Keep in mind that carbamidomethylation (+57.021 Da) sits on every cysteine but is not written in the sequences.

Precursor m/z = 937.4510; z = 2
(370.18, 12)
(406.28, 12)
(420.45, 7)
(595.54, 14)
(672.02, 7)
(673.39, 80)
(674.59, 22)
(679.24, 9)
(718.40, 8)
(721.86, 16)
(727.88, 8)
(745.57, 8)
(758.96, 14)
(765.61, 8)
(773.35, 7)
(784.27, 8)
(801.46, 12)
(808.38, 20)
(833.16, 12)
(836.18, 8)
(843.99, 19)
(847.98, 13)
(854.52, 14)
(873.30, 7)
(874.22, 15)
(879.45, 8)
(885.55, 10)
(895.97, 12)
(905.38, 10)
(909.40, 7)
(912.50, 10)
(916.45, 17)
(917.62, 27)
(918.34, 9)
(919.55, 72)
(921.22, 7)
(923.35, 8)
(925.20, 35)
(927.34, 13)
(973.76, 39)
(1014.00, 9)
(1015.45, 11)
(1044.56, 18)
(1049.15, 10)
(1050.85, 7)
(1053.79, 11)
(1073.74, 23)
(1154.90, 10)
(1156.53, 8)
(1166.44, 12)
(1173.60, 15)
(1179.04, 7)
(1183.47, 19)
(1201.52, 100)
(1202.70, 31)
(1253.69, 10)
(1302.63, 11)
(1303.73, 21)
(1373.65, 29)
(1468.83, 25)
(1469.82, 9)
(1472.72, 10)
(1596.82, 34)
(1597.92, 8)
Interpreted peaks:
ion	m/z
y3+	406.28
y6+	673.39
y7+	801.46
y8+	916.45
y9+	1044.56
y10+	1173.60
y11+	1302.63
y12+	1373.65
y13+	1472.72
b12+	1201.52
b15+	1468.83
b16+	1596.82
y10-NH3+	1156.53
b12-H2O+	1183.47
b12+ 13C	1202.70
b15+ 13C	1469.82
b16+ 13C	1597.92
Candidate peptides:
1. STAAAVAEEQDQPGIQMK: 0.99
Chemical formula: C77H128N22O30S
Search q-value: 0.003
Source protein: cysteine desulfurase (KP509_22G080400, A0A8T2S8Q1)
Location: 40-57
Taxon: Ceratopteris richardii
Observed mass: 1872.887 Da

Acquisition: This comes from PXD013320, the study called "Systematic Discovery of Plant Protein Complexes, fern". Sample source (organism): Ceratopteris richardii. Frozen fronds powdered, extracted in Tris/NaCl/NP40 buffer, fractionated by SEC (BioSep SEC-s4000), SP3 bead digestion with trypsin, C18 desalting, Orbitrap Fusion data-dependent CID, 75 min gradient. Experimental condition: run type: fraction series; material: frond extract; extract: native extract, size exclusion chromatography. Digestion was done with trypsin. For these measurements the instrument was Orbitrap Fusion. Fragment masses are of low resolution, good to about 0.5 m/z.